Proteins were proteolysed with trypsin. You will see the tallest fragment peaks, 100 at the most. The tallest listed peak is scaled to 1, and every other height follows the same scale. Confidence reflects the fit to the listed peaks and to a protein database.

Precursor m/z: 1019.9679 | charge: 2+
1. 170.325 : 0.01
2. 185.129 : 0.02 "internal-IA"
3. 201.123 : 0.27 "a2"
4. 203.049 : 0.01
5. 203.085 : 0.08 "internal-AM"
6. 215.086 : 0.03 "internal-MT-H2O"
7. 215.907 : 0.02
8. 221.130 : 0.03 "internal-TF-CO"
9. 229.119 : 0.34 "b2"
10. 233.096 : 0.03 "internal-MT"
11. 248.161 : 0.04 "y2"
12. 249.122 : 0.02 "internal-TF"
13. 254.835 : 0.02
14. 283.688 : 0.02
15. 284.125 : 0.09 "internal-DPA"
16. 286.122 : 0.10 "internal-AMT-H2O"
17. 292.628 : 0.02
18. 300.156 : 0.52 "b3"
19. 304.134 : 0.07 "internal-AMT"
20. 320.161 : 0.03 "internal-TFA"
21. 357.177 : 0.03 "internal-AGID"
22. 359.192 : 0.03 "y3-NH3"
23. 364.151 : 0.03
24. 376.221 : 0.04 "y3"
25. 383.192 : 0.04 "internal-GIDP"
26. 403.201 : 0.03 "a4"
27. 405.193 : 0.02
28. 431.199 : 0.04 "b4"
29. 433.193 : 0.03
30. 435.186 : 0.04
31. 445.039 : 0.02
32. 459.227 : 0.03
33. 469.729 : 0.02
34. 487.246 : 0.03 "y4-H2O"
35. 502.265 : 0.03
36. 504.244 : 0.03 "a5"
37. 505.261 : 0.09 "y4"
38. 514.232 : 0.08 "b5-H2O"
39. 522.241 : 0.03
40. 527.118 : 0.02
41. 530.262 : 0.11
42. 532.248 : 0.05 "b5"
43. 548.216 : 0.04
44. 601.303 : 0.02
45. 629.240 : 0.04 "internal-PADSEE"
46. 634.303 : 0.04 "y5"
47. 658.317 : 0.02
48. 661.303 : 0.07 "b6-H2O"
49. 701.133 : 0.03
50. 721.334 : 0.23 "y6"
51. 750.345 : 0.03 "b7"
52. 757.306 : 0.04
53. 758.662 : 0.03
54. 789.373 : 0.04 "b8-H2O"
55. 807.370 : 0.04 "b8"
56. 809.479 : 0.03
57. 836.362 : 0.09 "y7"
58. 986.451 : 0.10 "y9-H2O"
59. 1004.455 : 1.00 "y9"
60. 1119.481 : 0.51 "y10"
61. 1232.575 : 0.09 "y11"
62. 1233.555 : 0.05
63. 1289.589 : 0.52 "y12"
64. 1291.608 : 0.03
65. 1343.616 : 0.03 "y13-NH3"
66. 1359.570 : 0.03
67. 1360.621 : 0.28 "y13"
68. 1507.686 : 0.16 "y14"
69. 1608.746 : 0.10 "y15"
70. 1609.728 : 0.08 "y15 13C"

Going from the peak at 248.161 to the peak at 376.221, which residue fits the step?
For a gap of 128.060, the match is glutamine (Q), with residue mass 128.059.

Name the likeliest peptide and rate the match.
DIAMTFAGIDPADSEEQTK - almost certain

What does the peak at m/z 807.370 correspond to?
m/z 807.370 is b8: the first 8 residues (DIAMTFAG), charge 1+.

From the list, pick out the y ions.
y2, y3, y4, y5, y6, y7, y9, y10, y11, y12, y13, y14 and y15.

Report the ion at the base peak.
That's y9 at m/z 1004.455, in other words the last 9 residues (PADSEEQTK), charge 1+.